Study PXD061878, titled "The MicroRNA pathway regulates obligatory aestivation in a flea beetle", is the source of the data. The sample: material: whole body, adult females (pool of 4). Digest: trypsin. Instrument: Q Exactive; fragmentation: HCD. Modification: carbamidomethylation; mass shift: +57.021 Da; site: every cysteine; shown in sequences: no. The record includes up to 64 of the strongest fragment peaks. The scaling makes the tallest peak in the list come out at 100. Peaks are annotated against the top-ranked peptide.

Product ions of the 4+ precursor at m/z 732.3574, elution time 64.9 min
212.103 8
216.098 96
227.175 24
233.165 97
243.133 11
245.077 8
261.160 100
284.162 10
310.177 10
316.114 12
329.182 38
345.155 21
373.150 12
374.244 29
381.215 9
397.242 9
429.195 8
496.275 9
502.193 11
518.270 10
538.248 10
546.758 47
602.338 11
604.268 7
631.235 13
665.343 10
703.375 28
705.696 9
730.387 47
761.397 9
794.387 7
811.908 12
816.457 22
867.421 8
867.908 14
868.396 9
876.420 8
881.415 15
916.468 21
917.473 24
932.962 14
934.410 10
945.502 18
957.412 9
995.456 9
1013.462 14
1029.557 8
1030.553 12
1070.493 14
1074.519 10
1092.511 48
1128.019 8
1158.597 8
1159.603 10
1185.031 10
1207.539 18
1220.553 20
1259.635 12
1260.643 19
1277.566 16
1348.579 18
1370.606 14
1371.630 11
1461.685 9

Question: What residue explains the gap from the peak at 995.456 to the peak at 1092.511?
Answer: The spacing of 97.055 matches proline (P), whose residue mass is 97.053.

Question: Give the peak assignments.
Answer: y3 381.215, y4 518.270, y5 665.343, y6 794.387, y7 881.415, y8 995.456, y9 1092.511, y9++ 546.758, y10 1207.539, y10++ 604.268, y11 1370.606, y14++ 867.908, y16++ 1013.462, y19++ 1185.031, y20++ 1220.553, b2 261.160, b3 374.244, y9-H2O 1074.519, y9-NH3++ 538.248, a2 233.165, internal-PN 212.103, internal-IL 227.175, internal-DE 245.077, internal-ADE 316.114, internal-LADE 429.195

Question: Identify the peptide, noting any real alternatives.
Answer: LFILADEVYQHNIYDPNSEFHSFK (confidence 0.99)